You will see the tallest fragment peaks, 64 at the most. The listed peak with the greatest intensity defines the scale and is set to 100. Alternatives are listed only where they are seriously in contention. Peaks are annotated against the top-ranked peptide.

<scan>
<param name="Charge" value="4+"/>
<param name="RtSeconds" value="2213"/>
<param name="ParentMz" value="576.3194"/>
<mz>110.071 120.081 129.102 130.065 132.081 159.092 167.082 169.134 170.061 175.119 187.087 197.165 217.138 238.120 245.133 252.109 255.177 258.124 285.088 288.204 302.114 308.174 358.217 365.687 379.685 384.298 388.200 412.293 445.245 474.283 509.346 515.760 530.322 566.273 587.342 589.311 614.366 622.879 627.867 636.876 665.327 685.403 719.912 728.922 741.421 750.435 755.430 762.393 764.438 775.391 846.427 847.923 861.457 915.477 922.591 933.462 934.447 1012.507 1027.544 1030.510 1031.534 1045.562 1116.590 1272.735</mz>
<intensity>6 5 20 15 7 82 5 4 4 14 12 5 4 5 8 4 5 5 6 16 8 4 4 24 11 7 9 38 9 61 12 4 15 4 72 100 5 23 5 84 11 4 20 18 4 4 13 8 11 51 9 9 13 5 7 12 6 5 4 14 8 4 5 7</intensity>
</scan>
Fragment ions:
110.071 → Imm-H
159.092 → Imm-W
175.119 → y_1
252.109 → internal-HN
255.177 → b_5^2
258.124 → internal-AW
288.204 → y_2
302.114 → internal-WD
308.174 → internal-GIH
379.685 → y_5-NH3^2
384.298 → a_4
388.200 → y_5^2
412.293 → b_4
474.283 → y_3
509.346 → b_5
515.760 → y_8^2
530.322 → b_11^2
587.342 → b_12^2
589.311 → y_4
627.867 → b_13-H2O^2
636.876 → b_13^2
685.403 → b_14^2
719.912 → b_15-H2O^2
728.922 → b_15^2
755.430 → b_16-H2O^2
764.438 → b_16^2
775.391 → y_5
846.427 → y_6
847.923 → y_15^2
933.462 → y_7
1012.507 → y_8-H2O
1030.510 → y_8
1272.735 → b_13
Hits:
1) KLGLPVGSGIHNVPSAWDWLR (99%)
PTMs: none | Calculated mass: 2301.2382 Da | Share of listed intensity explained: 75% | Bond coverage: 13 of 20 | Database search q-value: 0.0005 | Species: Methanococcus maripaludis | Specificity: one end was not made by the enzyme

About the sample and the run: The study's record names Nitratidesulfovibrio vulgaris str. Hildenborough and Methanococcus maripaludis S2. Digestion protease: trypsin. The peptide ions were fragmented by HCD; the mass spectrometer was Orbitrap Exploris 480.